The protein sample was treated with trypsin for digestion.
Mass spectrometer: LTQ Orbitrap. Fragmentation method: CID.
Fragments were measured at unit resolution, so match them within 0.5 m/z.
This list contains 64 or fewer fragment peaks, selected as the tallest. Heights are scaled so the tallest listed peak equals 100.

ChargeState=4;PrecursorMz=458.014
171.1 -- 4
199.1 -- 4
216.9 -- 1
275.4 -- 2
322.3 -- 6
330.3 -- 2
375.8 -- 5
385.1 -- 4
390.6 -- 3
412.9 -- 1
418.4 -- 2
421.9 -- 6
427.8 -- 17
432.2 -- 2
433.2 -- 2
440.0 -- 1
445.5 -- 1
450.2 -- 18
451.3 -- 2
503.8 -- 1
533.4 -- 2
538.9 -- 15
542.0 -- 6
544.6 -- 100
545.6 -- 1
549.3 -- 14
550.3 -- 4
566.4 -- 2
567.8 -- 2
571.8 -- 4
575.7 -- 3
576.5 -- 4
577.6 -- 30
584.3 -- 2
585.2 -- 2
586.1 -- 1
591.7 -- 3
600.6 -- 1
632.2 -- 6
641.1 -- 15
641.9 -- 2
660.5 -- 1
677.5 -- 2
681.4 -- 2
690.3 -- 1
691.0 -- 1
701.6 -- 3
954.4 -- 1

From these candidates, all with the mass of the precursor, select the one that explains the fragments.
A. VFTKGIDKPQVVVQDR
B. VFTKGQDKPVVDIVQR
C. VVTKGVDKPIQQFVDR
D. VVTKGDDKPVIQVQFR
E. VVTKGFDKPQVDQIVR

It's D: VVTKGDDKPVIQVQFR.

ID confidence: confident, 99%
What each peak is:
y2 +FR	322.3
y3 +Q	450.2
y4 +V	549.3
y5 +Q	677.5
y12²⁺	701.6
y14³⁺ +TK	544.6
b2 +VV	199.1
b11³⁺	385.1
b12²⁺ +Q	641.1
b12³⁺	427.8
y3-H2O	432.2
a2	171.1
y3 iso1	451.3
y4 iso1	550.3